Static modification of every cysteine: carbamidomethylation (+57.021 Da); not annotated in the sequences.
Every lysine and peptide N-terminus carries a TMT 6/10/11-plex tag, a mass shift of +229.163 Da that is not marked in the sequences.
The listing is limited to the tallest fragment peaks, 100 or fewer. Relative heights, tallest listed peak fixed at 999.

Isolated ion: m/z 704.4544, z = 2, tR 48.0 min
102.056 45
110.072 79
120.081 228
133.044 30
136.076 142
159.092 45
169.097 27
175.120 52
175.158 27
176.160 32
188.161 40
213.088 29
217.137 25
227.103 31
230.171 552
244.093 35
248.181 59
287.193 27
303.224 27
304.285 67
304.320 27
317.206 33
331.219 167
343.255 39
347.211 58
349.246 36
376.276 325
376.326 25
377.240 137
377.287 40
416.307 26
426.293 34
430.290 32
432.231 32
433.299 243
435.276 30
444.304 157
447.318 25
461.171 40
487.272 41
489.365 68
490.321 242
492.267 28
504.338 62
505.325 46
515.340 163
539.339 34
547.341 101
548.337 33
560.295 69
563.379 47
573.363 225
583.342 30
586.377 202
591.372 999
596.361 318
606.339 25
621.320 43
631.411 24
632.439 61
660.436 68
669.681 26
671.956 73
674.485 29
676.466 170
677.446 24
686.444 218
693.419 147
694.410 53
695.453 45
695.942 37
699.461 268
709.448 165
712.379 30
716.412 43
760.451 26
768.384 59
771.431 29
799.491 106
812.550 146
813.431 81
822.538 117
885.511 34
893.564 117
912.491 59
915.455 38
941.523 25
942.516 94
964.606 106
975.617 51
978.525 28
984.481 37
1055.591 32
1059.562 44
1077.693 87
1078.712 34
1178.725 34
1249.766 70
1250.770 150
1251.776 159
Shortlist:
* TIAALIYGK (confident)
PTMs: only the fixed ones | Molecular formula: C61[13C]8H116N12[15N]2O16 | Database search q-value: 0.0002 | Source protein: DnaJ homolog subfamily C member 10 (Dnajc10, Q498R3) | Residues: 770-778 | Neutral mass: 1406.894 Da | Order not shown by the fragments: none
What each peak is:
- y1+, 376.28
- y2+, 433.30
- y3+, 596.36
- y4+, 709.45
- y5+, 822.54
- y6+, 893.56
- y7+, 964.61
- y8+, 1077.69
- b1+, 331.22
- b2+, 444.30
- b3+, 515.34
- b4+, 586.38
- b5+, 699.46
- b6+, 812.55
- b7+, 975.62
- b2-H2O+, 426.29
- a1+, 303.22
- a2+, 416.31
- precursor-H2O++, 695.45
- precursor-NH3++, 695.94
- imm Y, 136.08
- cleaved tag, 230.17
Likely interfering peptide: QEVINELFVTEASHLR, 3+, precursor 705.39. Ions: y1+ 175.12, b2+ 487.27, y6+ 712.38, y8+ 912.49, b6+ 942.52, b7+ 1055.59, y9+ 1059.56

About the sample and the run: Organism(s): Rattus norvegicus. The sample: material: adenohypophysis; multiplexed conditions: negative control and GnRH (gonadorelin) treated. The proteins had been digested by trypsin. Spectra were acquired by HCD fragmentation; the instrument was Q Exactive HF.